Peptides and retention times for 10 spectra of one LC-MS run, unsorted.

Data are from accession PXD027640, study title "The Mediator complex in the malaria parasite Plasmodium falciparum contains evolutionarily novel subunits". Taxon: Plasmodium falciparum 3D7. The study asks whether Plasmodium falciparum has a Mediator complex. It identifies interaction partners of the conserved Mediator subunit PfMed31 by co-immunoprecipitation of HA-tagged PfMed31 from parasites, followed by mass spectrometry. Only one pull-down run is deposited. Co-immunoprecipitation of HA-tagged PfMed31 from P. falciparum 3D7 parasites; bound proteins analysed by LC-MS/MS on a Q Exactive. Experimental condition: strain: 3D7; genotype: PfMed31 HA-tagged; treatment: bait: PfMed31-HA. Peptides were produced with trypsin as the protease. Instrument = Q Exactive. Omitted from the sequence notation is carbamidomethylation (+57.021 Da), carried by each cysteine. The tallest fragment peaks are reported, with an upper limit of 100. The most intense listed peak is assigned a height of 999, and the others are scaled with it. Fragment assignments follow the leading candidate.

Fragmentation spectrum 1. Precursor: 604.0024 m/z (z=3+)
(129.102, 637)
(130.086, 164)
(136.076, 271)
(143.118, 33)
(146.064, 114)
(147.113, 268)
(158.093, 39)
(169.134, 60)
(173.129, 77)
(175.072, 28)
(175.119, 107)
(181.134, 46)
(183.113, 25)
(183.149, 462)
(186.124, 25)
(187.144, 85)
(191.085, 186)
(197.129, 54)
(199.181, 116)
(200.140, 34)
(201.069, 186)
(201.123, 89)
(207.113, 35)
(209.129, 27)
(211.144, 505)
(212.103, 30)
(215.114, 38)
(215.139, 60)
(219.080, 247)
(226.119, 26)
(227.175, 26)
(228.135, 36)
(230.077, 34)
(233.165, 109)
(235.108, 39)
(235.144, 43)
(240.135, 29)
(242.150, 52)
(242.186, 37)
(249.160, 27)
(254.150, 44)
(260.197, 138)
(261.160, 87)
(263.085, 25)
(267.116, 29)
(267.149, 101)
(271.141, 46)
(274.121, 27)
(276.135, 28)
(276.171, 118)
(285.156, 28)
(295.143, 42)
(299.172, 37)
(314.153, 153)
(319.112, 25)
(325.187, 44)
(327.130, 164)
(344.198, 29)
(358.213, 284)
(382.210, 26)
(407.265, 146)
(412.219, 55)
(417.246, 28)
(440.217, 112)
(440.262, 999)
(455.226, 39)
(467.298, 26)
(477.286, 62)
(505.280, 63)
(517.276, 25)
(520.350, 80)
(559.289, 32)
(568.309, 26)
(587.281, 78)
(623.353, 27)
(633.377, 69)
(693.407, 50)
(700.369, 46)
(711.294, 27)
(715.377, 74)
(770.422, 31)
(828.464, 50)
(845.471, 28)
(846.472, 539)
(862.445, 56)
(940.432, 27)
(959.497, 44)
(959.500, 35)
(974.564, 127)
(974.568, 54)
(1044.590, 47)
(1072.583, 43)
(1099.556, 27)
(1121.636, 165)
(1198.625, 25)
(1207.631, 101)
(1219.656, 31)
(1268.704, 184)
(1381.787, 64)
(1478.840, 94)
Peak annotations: 147.11 = y1+, 260.20 = y2+, 407.27 = y3+, 520.35 = y4+, 846.47 = y7+, 974.57 = y8+, 1121.64 = y9+, 1268.70 = y10+, 1381.79 = y11+, 1478.84 = y12+, 219.08 = b2+, 129.10 = y1-H2O+, 130.09 = y1-NH3+, 242.19 = y2-H2O+, 828.46 = y7-H2O+, 201.07 = b2-H2O+, 314.15 = b3-H2O+, 191.09 = a2+, 327.13 = internal-PND, 358.21 = internal-PLF, 440.22 = internal-PNDI, 455.23 = internal-KPND, 505.28 = internal-PLFF, 587.28 = internal-PNDIF, 633.38 = internal-PLFFK, 700.37 = internal-PNDIFL
Proposed sequence: MSIPLFFKPNDIFLK (0.99)
RT (min): 46.1

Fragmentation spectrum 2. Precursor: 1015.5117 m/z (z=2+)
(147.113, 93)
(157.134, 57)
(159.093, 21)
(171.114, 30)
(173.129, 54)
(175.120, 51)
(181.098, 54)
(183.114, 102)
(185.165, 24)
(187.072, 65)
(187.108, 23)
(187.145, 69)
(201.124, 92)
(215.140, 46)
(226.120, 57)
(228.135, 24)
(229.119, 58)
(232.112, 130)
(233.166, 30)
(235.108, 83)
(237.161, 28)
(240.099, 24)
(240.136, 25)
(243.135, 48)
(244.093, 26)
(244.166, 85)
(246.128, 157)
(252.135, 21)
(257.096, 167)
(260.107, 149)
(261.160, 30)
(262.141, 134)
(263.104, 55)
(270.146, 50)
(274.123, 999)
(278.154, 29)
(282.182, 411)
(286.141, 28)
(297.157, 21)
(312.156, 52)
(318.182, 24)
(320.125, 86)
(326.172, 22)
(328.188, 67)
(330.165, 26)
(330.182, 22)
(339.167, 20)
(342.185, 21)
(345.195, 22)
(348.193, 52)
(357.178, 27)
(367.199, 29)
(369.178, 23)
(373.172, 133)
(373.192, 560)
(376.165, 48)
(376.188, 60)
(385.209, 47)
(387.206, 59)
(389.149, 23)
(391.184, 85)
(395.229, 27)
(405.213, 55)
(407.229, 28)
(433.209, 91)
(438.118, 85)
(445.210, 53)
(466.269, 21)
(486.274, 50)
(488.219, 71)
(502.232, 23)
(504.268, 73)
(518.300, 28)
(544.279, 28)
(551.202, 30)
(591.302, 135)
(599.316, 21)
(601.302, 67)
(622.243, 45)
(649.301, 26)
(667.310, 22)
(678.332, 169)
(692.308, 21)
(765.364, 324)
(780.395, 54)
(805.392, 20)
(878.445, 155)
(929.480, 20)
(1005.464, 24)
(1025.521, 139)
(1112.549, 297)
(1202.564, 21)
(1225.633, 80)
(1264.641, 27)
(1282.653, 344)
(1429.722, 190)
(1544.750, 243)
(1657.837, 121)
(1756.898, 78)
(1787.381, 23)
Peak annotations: 147.11 = y1+, 262.14 = y2+, 391.18 = y3+, 504.27 = y4+, 591.30 = y5+, 678.33 = y6+, 765.36 = y7+, 878.45 = y8+, 1025.52 = y9+, 1112.55 = y10+, 1225.63 = y11+, 1282.65 = y12+, 1429.72 = y13+, 1544.75 = y14+, 1657.84 = y15+, 1756.90 = y16+, 274.12 = b2+, 373.19 = b3+, 486.27 = b4+, 601.30 = b5+, 805.39 = b7+, 373.17 = y3-H2O+, 1264.64 = y12-H2O+, 246.13 = a2+, 345.20 = a3+, 171.11 = internal-GL, 173.13 = internal-LS-CO, 183.11 = internal-LS-H2O, 201.12 = internal-LS, 215.14 = internal-IE-CO, 229.12 = internal-ID, 232.11 = internal-CV-CO, 233.17 = internal-FL-CO, 235.11 = internal-SF, 243.14 = internal-IE, 260.11 = internal-CV, 261.16 = internal-FL, 263.10 = internal-DF, 312.16 = internal-SIE-H2O, 318.18 = internal-FGL, 320.13 = internal-DFG, 328.19 = internal-VID, 330.17 = internal-SIE, 330.18 = internal-LSF-H2O, 348.19 = internal-LSF, 376.19 = internal-IDF, 405.21 = internal-FGLS, 433.21 = internal-IDFG, 488.22 = internal-CVID
Proposed sequence: LCVIDFGLSFLSSSIEDK (0.99)
RT (min): 51.6

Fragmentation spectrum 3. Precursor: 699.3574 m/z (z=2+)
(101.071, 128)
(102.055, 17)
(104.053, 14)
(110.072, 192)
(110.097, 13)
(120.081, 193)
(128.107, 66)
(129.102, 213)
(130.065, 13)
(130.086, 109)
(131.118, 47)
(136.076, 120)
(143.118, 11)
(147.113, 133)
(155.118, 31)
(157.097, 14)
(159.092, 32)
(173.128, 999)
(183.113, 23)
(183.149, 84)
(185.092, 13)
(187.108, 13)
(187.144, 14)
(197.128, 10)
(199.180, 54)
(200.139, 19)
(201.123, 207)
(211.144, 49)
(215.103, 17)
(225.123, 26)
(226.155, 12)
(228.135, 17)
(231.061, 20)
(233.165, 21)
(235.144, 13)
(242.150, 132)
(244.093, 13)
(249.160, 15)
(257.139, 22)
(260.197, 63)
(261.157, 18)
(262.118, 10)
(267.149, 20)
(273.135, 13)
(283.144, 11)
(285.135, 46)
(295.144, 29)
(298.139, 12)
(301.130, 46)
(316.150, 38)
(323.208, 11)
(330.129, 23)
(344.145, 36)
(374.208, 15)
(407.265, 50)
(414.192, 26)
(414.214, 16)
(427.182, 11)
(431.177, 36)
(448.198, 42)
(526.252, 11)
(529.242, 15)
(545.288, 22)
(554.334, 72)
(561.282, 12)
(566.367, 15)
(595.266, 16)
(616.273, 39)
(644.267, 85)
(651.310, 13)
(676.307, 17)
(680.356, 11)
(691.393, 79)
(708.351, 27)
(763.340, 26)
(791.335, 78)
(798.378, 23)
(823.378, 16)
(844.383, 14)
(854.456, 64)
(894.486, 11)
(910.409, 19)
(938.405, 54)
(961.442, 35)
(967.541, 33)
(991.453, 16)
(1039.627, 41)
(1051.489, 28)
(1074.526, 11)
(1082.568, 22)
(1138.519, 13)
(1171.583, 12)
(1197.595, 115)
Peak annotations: 147.11 = y1+, 260.20 = y2+, 407.27 = y3+, 554.33 = y4+, 691.39 = y5+, 854.46 = y6+, 967.54 = y7+, 1082.57 = y8+, 1197.60 = y9+, 201.12 = b2+, 316.15 = b3+, 431.18 = b4+, 844.38 = b7+, 991.45 = b8+, 1138.52 = b9+, 129.10 = y1-H2O+, 130.09 = y1-NH3+, 183.11 = b2-H2O+, 298.14 = b3-H2O+, 526.25 = b5-H2O+, 173.13 = a2+, 187.11 = internal-VD-CO, 215.10 = internal-VD, 231.06 = internal-DD, 257.14 = internal-HF-CO, 267.15 = internal-FF-CO, 273.14 = internal-YH-CO, 285.14 = internal-HF, 295.14 = internal-FF, 301.13 = internal-YH, 330.13 = internal-VDD, 344.15 = internal-DDL, 414.21 = internal-LYH, 448.20 = internal-YHF, 529.24 = internal-DLYH, 545.29 = internal-HFFL, 561.28 = internal-LYHF, 595.27 = internal-YHFF, 110.07 = immonium H, 120.08 = immonium F, 136.08 = immonium Y
Proposed sequence: TVDDLYHFFLK (0.99)
RT (min): 43.2

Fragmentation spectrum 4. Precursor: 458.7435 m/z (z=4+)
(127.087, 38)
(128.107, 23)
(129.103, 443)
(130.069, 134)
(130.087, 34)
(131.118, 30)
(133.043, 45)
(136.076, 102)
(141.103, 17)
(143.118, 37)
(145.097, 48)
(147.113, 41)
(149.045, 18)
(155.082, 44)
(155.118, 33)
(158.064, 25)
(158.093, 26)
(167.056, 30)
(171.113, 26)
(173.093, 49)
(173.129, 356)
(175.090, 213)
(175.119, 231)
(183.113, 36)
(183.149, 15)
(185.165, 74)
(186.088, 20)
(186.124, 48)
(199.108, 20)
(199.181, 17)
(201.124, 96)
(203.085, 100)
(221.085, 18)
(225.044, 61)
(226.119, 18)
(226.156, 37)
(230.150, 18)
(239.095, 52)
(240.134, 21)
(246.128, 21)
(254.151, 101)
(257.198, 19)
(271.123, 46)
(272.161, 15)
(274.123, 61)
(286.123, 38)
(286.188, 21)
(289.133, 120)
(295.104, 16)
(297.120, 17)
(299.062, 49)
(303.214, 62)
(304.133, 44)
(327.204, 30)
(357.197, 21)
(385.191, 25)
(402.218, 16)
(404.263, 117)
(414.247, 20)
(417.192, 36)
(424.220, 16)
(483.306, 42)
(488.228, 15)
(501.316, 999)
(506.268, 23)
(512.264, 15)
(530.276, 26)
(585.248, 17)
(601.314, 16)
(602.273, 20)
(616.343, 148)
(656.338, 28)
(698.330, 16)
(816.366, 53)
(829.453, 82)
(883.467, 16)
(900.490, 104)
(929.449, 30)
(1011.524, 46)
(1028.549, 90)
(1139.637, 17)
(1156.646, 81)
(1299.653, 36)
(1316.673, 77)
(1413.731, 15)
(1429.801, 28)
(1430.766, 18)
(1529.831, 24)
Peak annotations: 175.12 = y1+, 303.21 = y2+, 404.26 = y3+, 501.32 = y4+, 616.34 = y5+, 829.45 = y7+, 900.49 = y8+, 1028.55 = y9+, 1156.65 = y10+, 1316.67 = y11+, 203.09 = b2+, 304.13 = b3+, 158.09 = y1-NH3+, 286.19 = y2-NH3+, 483.31 = y4-H2O+, 883.47 = y8-NH3+, 1011.52 = y9-NH3+, 506.27 = y9-NH3++, 1299.65 = y11-NH3+, 286.12 = b3-H2O+, 385.19 = b4-H2O+, 175.09 = a2+, 145.10 = internal-AT-CO, 155.08 = internal-AT-H2O, 171.11 = internal-PT-CO, 173.09 = internal-AT, 173.13 = internal-TV-CO, 183.11 = internal-TV-H2O, 186.09 = internal-AN, 199.11 = internal-PT, 201.12 = internal-TV, 230.15 = internal-TK, 246.13 = internal-IC-CO, 254.15 = internal-ATV-H2O, 272.16 = internal-ATV, 274.12 = internal-IC, 289.13 = internal-CK, 327.20 = internal-PTK, 402.22 = internal-ICK, 417.19 = internal-CKQ, 488.23 = internal-CKQA, 530.28 = internal-ICKQ, 133.04 = immonium C(cam)
Proposed sequence: MATVICKQANVDPTKR (0.99)
RT (min): 11.5

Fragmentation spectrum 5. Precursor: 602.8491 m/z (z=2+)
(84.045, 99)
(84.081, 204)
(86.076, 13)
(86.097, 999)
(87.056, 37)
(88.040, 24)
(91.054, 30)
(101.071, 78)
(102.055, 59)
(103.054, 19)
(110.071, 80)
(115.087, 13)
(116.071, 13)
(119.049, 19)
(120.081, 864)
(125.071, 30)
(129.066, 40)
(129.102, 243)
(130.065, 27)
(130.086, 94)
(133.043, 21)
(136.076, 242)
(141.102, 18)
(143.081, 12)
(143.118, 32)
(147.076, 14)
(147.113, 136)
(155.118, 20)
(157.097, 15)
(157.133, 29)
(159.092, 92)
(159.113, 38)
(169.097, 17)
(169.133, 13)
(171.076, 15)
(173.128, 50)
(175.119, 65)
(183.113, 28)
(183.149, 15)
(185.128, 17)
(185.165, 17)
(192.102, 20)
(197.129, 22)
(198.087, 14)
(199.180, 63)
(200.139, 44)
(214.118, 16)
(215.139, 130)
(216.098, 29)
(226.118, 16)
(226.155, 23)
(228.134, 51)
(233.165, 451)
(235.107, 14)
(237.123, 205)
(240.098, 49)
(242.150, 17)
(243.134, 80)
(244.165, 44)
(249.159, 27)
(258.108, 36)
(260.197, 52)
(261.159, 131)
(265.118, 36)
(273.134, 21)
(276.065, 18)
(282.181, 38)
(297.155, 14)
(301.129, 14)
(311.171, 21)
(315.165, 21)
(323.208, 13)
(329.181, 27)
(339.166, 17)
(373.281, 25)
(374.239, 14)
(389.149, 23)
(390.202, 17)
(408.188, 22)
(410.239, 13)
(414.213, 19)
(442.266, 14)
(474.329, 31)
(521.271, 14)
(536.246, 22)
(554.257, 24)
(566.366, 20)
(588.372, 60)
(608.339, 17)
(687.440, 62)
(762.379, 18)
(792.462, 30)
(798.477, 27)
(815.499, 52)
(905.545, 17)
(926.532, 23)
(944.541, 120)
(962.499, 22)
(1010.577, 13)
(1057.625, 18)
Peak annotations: 147.11 = y1+, 260.20 = y2+, 373.28 = y3+, 474.33 = y4+, 588.37 = y5+, 687.44 = y6+, 815.50 = y7+, 944.54 = y8+, 1057.63 = y9+, 261.16 = b2+, 390.20 = b3+, 129.10 = y1-H2O+, 130.09 = y1-NH3+, 798.48 = y7-NH3+, 926.53 = y8-H2O+, 233.17 = a2+, 197.13 = internal-TL-H2O, 198.09 = internal-NT-H2O, 200.14 = internal-QV-CO, 214.12 = internal-VN, 215.14 = internal-TL, 216.10 = internal-NT, 228.13 = internal-QV, 240.10 = internal-EQ-H2O, 243.13 = internal-LE, 258.11 = internal-EQ, 297.16 = internal-VNT-H2O, 311.17 = internal-NTL-H2O, 315.17 = internal-VNT, 329.18 = internal-NTL, 442.27 = internal-NTLL, 84.05 = immonium E-H2O, 84.08 = immonium K-NH3, 86.10 = immonium L/I, 87.06 = immonium N, 101.07 = immonium Q, 102.06 = immonium E, 120.08 = immonium F
Proposed sequence: FLEQVNTLLK (0.99)
RT (min): 38.0

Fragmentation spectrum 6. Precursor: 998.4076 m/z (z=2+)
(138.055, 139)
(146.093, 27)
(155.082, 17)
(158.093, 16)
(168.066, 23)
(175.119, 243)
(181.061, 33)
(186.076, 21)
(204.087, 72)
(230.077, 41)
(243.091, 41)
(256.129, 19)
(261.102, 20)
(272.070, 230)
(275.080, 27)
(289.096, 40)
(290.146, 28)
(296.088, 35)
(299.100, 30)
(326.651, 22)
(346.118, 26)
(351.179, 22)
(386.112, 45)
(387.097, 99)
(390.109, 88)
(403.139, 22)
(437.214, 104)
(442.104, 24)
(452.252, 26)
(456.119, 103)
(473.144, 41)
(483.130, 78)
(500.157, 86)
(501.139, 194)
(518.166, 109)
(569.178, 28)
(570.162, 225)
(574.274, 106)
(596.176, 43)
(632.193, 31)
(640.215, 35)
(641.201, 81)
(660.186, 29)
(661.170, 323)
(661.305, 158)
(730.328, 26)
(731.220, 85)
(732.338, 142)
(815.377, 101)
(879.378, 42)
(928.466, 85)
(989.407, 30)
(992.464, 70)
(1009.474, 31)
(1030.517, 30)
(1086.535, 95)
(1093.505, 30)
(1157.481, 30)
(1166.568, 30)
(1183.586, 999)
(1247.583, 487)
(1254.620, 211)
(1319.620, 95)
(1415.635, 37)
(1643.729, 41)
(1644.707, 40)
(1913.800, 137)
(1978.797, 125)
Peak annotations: 175.12 = y1+, 290.15 = y2+, 437.21 = y3+, 574.27 = y4+, 661.31 = y5+, 732.34 = y6+, 879.38 = y7+, 992.46 = y8+, 1093.51 = y9+, 1247.58 = y11+, 289.10 = b2+, 518.17 = b4+, 158.09 = y1-NH3+, 815.38 = y7-CH4SO+, 928.47 = y8-CH4SO+, 1086.54 = y10-CH4SO+, 1183.59 = y11-CH4SO+, 1254.62 = y12-CH4SO+, 1643.73 = y15-CH4SO+, 272.07 = b2-NH3+, 386.11 = b3-H2O+, 387.10 = b3-NH3+, 500.16 = b4-H2O+, 501.14 = b4-NH3+, 660.19 = b5-H2O+, 661.17 = b5-NH3+, 731.22 = b6-H2O+, 261.10 = a2+, 989.41 = parent-H2O++, 155.08 = internal-PG, 230.08 = internal-DN, 256.13 = internal-PGT, 275.08 = internal-NC, 346.12 = internal-NCA, 390.11 = internal-CDN
Proposed sequence: QCDNCAPGTLM[Oxidation]ASHFDR (0.99)
RT (min): 15.0

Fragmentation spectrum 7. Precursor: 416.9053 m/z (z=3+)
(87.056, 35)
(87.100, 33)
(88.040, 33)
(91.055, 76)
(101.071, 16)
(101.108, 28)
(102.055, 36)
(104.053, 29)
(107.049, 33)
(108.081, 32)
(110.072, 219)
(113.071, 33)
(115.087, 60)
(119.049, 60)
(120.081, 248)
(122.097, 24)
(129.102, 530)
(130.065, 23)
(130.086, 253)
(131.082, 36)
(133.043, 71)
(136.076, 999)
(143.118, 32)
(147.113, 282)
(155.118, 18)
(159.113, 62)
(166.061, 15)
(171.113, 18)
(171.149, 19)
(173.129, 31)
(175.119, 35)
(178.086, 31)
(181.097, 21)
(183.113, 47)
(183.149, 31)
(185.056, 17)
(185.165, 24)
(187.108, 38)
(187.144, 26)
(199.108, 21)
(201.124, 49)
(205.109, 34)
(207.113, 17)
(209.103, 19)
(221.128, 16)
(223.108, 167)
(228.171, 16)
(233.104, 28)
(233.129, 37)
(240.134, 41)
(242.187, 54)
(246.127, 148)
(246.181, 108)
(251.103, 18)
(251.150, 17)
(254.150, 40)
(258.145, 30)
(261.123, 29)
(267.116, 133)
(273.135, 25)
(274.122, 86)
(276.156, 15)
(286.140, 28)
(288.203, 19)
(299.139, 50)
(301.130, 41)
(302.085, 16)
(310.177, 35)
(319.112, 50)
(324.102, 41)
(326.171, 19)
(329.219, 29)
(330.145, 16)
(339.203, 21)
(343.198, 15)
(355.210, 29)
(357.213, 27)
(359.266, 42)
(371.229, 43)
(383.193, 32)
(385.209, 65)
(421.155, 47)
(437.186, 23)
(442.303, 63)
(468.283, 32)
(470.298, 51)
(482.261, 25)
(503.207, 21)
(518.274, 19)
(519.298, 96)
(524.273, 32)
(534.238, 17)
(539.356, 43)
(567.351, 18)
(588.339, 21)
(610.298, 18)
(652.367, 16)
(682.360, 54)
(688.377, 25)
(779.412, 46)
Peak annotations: 147.11 = y1+, 246.18 = y2+, 359.27 = y3+, 519.30 = y4+, 682.36 = y5+, 779.41 = y6+, 242.19 = b2+, 371.23 = b3+, 470.30 = b4+, 567.35 = b5+, 129.10 = y1-H2O+, 130.09 = y1-NH3+, 228.17 = y2-H2O+, 442.30 = a4+, 539.36 = a5+, 326.17 = internal-EVP, 339.20 = internal-KEV-H2O, 357.21 = internal-KEV, 421.16 = internal-PYC, 437.19 = internal-YCI, 534.24 = internal-PYCI, 101.11 = immonium K, 102.06 = immonium E, 133.04 = immonium C(cam), 136.08 = immonium Y
Proposed sequence: LKEVPYCIVK (0.99)
RT (min): 17.4

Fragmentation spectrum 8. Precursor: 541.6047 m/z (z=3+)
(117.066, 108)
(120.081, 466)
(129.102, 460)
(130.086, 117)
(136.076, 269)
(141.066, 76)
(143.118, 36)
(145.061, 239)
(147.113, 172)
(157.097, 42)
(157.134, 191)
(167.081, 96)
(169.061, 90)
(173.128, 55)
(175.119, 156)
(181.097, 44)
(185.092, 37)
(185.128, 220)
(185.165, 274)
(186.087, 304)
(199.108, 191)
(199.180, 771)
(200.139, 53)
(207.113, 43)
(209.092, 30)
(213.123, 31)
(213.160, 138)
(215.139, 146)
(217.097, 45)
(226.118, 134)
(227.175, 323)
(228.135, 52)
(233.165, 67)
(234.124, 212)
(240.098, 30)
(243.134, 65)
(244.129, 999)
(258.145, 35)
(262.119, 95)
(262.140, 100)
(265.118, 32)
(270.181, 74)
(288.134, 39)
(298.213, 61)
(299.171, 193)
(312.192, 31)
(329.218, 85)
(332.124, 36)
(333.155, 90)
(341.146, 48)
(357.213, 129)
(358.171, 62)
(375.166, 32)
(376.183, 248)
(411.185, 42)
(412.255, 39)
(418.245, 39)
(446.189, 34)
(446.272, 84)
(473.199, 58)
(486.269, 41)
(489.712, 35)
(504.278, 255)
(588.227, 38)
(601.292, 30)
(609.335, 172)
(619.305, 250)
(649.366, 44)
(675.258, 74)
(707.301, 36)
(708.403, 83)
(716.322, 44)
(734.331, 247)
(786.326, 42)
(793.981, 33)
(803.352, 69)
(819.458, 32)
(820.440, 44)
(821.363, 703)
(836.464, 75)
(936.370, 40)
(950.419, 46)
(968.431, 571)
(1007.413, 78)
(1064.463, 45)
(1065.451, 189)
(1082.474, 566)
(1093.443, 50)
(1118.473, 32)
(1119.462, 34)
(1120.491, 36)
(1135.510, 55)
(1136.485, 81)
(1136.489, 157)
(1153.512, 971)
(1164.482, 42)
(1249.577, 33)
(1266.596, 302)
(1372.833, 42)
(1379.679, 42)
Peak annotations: 147.11 = y1+, 262.14 = y2+, 376.18 = y3+, 504.28 = y4+, 619.31 = y5+, 734.33 = y6+, 821.36 = y7+, 411.19 = y7++, 968.43 = y8+, 1082.47 = y9+, 1153.51 = y10+, 1266.60 = y11+, 1379.68 = y12+, 145.06 = b2+, 244.13 = b3+, 357.21 = b4+, 129.10 = y1-H2O+, 130.09 = y1-NH3+, 358.17 = y3-H2O+, 486.27 = y4-H2O+, 601.29 = y5-H2O+, 716.32 = y6-H2O+, 803.35 = y7-H2O+, 950.42 = y8-H2O+, 1064.46 = y9-H2O+, 1065.45 = y9-NH3+, 1135.51 = y10-H2O+, 1136.49 = y10-NH3+, 1249.58 = y11-NH3+, 226.12 = b3-H2O+, 117.07 = a2+, 329.22 = a4+, 157.10 = internal-GV, 157.13 = internal-IA-CO, 185.13 = internal-IA, 185.17 = internal-VI-CO, 186.09 = internal-AN, 199.18 = internal-II-CO, 213.16 = internal-VI, 227.18 = internal-II, 234.12 = internal-NF-CO, 262.12 = internal-NF, 270.18 = internal-GVI, 298.21 = internal-IIA, 299.17 = internal-IAN, 333.16 = internal-ANF, 412.26 = internal-IIAN, 446.19 = internal-SDDK, 473.20 = internal-DDKN, 120.08 = immonium F
Proposed sequence: SGVIIANFSDDKNDK (0.99)
RT (min): 18.7

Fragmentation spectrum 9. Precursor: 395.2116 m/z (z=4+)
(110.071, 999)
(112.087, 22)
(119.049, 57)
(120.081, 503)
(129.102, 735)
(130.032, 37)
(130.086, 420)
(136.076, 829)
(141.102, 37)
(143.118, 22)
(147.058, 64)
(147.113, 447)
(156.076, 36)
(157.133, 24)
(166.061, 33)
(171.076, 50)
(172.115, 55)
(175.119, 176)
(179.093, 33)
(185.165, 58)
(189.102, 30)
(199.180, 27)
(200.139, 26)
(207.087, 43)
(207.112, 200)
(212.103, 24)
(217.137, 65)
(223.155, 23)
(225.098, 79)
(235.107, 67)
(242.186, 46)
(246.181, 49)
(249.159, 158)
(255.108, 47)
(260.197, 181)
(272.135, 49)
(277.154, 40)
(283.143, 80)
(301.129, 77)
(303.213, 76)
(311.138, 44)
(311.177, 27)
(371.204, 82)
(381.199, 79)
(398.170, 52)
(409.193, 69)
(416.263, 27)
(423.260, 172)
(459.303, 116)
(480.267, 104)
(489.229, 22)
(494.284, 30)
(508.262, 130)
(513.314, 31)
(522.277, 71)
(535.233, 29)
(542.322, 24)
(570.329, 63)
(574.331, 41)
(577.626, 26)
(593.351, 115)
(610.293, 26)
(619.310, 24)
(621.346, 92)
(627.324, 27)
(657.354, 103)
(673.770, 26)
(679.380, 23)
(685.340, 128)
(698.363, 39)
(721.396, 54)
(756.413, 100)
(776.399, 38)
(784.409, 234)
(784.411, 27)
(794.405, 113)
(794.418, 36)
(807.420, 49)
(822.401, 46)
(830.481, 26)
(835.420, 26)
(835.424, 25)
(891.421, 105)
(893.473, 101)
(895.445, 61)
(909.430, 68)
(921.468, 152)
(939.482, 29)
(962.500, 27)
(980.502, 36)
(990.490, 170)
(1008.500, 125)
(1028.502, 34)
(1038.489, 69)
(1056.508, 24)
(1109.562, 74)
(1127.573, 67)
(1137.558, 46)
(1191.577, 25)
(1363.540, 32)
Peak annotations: 147.11 = y1+, 260.20 = y2+, 423.26 = y3+, 570.33 = y4+, 657.35 = y5+, 794.42 = y6+, 371.20 = b3+, 508.26 = b4+, 621.35 = b5+, 311.18 = b5++, 784.41 = b6+, 921.47 = b7+, 1008.50 = b8+, 129.10 = y1-H2O+, 130.09 = y1-NH3+, 242.19 = y2-H2O+, 277.15 = y4-NH3++, 990.49 = b8-H2O+, 1137.56 = b9-H2O+, 480.27 = a4+, 593.35 = a5+, 756.41 = a6+, 893.47 = a7+, 980.50 = a8+, 207.09 = internal-HS-H2O, 207.11 = internal-SF-CO, 225.10 = internal-HS, 235.11 = internal-SF, 272.14 = internal-DR, 283.14 = internal-FY-CO, 301.13 = internal-YH, 311.14 = internal-FY, 398.17 = internal-SFY, 409.19 = internal-DRH, 522.28 = internal-DRHL, 535.23 = internal-YHSF, 110.07 = immonium H, 112.09 = immonium R-NH3, 120.08 = immonium F, 136.08 = immonium Y
Proposed sequence: VDRHLYHSFYLK (0.99)
RT (min): 15.3

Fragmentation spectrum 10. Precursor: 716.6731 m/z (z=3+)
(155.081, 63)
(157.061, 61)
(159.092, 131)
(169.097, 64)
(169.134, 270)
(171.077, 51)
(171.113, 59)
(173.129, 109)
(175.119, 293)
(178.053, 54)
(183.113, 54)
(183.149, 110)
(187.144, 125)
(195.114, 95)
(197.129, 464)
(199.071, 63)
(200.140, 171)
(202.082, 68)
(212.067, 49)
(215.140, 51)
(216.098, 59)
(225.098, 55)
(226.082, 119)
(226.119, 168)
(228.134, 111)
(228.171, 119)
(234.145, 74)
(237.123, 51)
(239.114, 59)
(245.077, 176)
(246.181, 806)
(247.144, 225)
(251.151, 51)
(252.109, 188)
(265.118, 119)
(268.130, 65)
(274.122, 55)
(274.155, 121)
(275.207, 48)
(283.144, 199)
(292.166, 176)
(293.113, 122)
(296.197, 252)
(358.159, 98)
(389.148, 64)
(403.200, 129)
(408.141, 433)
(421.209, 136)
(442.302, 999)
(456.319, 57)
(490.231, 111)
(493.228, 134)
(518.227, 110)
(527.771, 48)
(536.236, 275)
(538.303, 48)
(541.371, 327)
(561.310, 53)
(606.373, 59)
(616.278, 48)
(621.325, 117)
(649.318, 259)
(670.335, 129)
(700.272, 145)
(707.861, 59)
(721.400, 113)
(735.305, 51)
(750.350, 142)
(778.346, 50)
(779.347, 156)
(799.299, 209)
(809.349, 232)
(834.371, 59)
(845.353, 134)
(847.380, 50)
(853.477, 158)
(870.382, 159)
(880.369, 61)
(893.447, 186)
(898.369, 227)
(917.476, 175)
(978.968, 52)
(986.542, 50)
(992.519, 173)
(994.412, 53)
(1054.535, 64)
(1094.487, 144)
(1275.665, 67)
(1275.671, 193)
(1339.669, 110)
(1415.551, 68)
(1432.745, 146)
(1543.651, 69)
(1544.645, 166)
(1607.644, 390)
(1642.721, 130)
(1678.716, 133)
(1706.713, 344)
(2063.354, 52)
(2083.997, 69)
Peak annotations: 246.18 = y2+, 173.13 = y3++, 442.30 = y4+, 541.37 = y5+, 917.48 = y8+, 1054.54 = y9+, 527.77 = y9++, 1339.67 = y12+, 670.34 = y12++, 750.35 = y13++, 292.17 = b2+, 421.21 = b3+, 536.24 = b4+, 649.32 = b5+, 809.35 = b6+, 1094.49 = b9+, 616.28 = b10++, 1607.64 = b13+, 1706.71 = b14+, 228.17 = y2-H2O+, 853.48 = y8-CH4SO+, 1275.67 = y12-CH4SO+, 274.16 = b2-H2O+, 403.20 = b3-H2O+, 518.23 = b4-H2O+, 1543.65 = b13-CH4SO+, 1642.72 = b14-CH4SO+, 845.35 = b14-NH3++, 621.33 = a5+, 1678.72 = a14+, 296.20 = internal-VPV, 358.16 = internal-EDI, 389.15 = internal-DIC, 408.14 = internal-YED
Proposed sequence: KYEDICPTSHNM[Oxidation]DVPVVK (0.99)
RT (min): 16.0